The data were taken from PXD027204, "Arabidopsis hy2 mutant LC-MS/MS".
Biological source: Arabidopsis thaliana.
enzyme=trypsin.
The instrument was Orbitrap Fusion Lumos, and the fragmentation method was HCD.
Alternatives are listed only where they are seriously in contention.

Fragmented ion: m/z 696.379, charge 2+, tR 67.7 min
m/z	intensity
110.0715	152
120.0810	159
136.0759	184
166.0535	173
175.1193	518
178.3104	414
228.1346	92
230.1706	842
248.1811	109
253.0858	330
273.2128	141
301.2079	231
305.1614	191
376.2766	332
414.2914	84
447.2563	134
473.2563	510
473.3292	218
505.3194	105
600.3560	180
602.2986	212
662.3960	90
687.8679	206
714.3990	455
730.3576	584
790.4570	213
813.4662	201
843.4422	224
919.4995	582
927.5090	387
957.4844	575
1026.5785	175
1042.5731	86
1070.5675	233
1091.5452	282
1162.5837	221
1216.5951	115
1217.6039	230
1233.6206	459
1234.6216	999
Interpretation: [TMT6plex]-AGDEQLNLFR 99%
Mods: a TMT 6/10/11-plex tag on the N-terminus
Chemical formula: C58[13C]4H99N16[15N]O19
Calculated monoisotopic mass: 1390.7408 Da
Explained intensity: 51%
Bond coverage: 8 of 9
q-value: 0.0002
Peak labels: 120.0810 = immonium F; 175.1193 = y1+; 228.1346 = int LN; 230.1706 = cleaved tag; 273.2128 = a1+; 301.2079 = b1+; 305.1614 = y2-NH3+; 473.2563 = b3+; 602.2986 = b4+; 662.3960 = y5+; 687.8679 = prec-NH3++; 730.3576 = b5+; 790.4570 = y6+; 843.4422 = b6+; 919.4995 = y7+; 957.4844 = b7+; 1042.5731 = a8+; 1070.5675 = b8+; 1091.5452 = y9+